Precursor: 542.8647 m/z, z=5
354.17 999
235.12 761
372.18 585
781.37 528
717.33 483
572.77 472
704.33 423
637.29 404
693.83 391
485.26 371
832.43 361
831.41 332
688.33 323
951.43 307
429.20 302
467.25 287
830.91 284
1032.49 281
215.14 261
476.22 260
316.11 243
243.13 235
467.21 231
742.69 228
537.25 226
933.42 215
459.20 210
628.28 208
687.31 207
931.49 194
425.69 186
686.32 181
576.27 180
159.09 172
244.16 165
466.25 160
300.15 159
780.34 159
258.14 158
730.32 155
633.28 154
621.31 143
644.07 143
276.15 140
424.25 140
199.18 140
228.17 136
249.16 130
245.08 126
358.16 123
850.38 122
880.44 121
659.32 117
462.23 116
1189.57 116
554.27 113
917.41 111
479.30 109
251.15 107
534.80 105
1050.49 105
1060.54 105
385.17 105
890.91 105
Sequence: HPHIYSDTVVKDEEEVKQNWEK
Probability: 99%
Mods: none; Chemical formula: C120H180N32O40; Error: -6.0 ppm; Backbone bonds with an ion: 18 of 21; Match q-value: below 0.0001; Observed mass: 2709.287 Da; Stretches of unproven order: H1-P2, D12-E13, E21-K22
Peak identities:
354.17	b3-H2O
235.12	b2
372.18	b3
781.37	y12²⁺
717.33	y11²⁺
704.33	y5
485.26	b4
832.43	y6
831.41	y13²⁺ 13C
688.33	y17³⁺
951.43	b8
467.25	b4-H2O
830.91	y13²⁺
1032.49	b9-H2O
476.22	b8²⁺
243.13	b4²⁺
467.21	b8-H2O²⁺
742.69	y18³⁺
933.42	b8-H2O
687.31	y5-NH3
931.49	y7
425.69	b7²⁺
686.32	y5-H2O
576.27	y4
159.09	imm W
466.25	y7²⁺
258.14	y2-H2O
276.15	y2
228.17	int. VK
245.08	int. DE
358.16	int. EEV
850.38	b7
880.44	y14²⁺
659.32	y16³⁺
462.23	y3
1189.57	y9
554.27	y13³⁺
251.15	int. HI
1050.49	b9
1060.54	y8

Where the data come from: The material is from Flavobacterium johnsoniae UW101. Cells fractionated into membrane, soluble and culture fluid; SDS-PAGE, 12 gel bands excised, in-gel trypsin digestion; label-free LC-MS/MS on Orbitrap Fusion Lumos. Sample details: strain: UW101; material: soluble fraction; extract: SDS-PAGE gel bands, trypsin digest. Digestion was done with trypsin. Tandem mass spectra were obtained on Orbitrap Fusion Lumos.